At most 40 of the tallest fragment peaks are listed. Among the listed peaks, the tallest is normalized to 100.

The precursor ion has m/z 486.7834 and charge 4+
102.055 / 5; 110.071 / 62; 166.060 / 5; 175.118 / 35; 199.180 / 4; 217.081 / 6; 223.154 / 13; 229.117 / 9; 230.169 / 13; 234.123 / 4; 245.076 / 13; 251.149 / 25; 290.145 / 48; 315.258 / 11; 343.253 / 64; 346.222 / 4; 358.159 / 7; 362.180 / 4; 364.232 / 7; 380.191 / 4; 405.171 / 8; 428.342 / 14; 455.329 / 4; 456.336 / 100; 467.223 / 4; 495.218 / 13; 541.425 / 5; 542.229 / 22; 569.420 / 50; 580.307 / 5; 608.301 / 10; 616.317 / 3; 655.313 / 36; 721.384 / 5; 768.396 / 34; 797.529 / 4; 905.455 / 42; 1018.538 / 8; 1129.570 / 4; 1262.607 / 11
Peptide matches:
- (tmt)-LIIIDEIHLLHDDR (prob. 0.99)
Modifications: a TMT 6/10/11-plex tag on the N-terminus
Molecular formula: C85[13C]4H147N22[15N]O25
Calculated mass: 1943.1043 Da
Mass error: +0.1 ppm
Explained intensity: 94%
Backbone bonds with an ion: 13 of 13
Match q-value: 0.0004
Neutral mass: 1943.104 Da
Residues whose order the peaks leave open: none
Peak identities:
ion	m/z
imm(E)	102.055
imm(H)	110.071
y1	175.118
int DE-CO	217.081
int IH-CO	223.154
int ID	229.117
cleaved tag	230.169
int DE	245.076
int IH	251.149
y2	290.145
a1	315.258
b1	343.253
int IDE	358.159
int EIH-H2O	362.180
int IHL	364.232
int EIH	380.191
y3	405.171
a2	428.342
b2	456.336
int DEIH	495.218
a3	541.425
y4	542.229
b3	569.420
y5	655.313
y6	768.396
b5	797.529
y7	905.455
y8	1018.538
y9-H2O	1129.570
y10	1262.607

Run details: The biological material was derived from Nematostella vectensis. Conditions of this sample: material: decellularized mesoglea (extracellular matrix). Digestion enzyme: trypsin. Acquired on Q Exactive.